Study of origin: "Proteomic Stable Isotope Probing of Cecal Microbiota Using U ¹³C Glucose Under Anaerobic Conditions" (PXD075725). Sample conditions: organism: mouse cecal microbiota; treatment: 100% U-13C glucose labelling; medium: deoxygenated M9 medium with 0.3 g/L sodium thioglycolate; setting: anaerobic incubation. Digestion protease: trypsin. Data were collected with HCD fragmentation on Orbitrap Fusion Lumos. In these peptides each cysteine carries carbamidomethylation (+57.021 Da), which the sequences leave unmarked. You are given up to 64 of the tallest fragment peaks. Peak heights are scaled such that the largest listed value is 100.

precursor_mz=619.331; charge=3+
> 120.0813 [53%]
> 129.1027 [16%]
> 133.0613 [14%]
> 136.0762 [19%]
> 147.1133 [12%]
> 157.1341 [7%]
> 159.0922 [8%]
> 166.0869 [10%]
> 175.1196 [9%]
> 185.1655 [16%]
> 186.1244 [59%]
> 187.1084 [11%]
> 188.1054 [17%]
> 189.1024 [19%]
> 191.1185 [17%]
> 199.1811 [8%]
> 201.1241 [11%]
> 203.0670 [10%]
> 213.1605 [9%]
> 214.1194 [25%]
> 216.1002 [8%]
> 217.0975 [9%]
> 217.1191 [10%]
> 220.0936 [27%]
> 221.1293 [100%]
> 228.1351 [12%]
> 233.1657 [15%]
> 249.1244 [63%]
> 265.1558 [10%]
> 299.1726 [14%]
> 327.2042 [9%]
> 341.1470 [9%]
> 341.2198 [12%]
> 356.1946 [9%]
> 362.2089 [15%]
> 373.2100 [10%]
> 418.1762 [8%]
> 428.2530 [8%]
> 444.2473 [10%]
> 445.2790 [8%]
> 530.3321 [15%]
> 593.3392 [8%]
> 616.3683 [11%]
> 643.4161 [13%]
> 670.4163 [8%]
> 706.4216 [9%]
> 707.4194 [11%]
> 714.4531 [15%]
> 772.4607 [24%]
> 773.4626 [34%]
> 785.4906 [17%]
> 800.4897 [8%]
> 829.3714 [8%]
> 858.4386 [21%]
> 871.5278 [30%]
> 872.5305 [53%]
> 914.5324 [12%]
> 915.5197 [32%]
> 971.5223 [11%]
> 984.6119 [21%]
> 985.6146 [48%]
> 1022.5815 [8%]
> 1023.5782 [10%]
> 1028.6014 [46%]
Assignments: 175.12: y1 | 299.17: b3 | 530.33: y4 | 643.42: y5 | 714.45: y6 | 785.49: y7 | 829.37: b9 | 914.53: y8
Rank 1: NALAETGGDIEAAIEIIR (highly likely, 90%)
Mods: none
Monoisotopic mass: 1854.9687 Da
Share of listed intensity explained: 9%
Cleavages seen: 8 of 17
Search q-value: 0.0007
Order taken from the database: N1-L3, A4-D9, E15-I17